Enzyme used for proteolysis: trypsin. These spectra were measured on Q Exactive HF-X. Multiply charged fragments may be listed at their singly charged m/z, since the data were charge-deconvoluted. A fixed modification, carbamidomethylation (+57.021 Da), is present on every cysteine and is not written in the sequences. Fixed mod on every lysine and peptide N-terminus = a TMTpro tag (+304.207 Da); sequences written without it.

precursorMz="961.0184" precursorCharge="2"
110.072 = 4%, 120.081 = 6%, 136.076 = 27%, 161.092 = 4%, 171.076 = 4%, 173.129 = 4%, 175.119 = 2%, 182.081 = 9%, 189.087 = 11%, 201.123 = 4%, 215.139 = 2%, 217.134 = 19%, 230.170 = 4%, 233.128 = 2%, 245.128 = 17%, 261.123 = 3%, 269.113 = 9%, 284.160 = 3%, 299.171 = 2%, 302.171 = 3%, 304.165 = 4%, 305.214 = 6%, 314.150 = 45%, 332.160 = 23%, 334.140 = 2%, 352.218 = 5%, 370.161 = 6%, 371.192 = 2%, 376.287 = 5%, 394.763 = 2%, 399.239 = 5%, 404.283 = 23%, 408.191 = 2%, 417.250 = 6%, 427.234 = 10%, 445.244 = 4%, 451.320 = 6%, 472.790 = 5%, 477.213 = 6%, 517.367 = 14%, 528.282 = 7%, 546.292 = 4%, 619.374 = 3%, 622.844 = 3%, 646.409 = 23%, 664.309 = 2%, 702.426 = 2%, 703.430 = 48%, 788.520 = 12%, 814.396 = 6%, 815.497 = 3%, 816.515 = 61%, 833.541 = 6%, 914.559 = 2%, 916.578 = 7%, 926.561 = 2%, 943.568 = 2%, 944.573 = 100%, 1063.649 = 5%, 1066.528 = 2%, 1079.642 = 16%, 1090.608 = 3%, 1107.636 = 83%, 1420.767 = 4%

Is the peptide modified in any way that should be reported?
No.

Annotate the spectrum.
y1 +Y	182.081
y2 +S	269.113
y3 +T	370.161
y7	814.396
b1 +V	404.283
b2 +L	517.367
b3 +E	646.409
b4 +G	703.430
b5 +I	816.515
b6 +Q	944.573
b7 +Y	1107.636
b6-H2O	926.561
b7-NH3	1090.608
b10-H2O	1420.767
a1	376.287
a5	788.520
a6	916.578
a7	1079.642
internal-TS-CO	161.092
internal-TS-H2O	171.076
internal-SI-CO	173.129
internal-TS	189.087
internal-SI	201.123
internal-IT	215.139
internal-PF-CO	217.134
internal-YP-CO	233.128
internal-PF	245.128
internal-YP	261.123
internal-SIT-H2O	284.160
internal-GIQ	299.171
internal-SIT	302.171
internal-PFS-H2O	314.150
internal-PFS	332.160
internal-YPF	408.191
internal-PFSI	445.244
internal-PFSIT	546.292
Imm-F	120.081
Imm-Y	136.076
cleaved tag	305.214

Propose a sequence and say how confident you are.
VLEGIQYPFSITSY
Chance of being right: 99%

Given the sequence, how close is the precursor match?
A theoretical m/z of 961.0175 puts the error at +0.9 ppm.

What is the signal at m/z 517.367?
What appears at m/z 517.367 is b2, namely the first 2 residues (VL), charge 1+.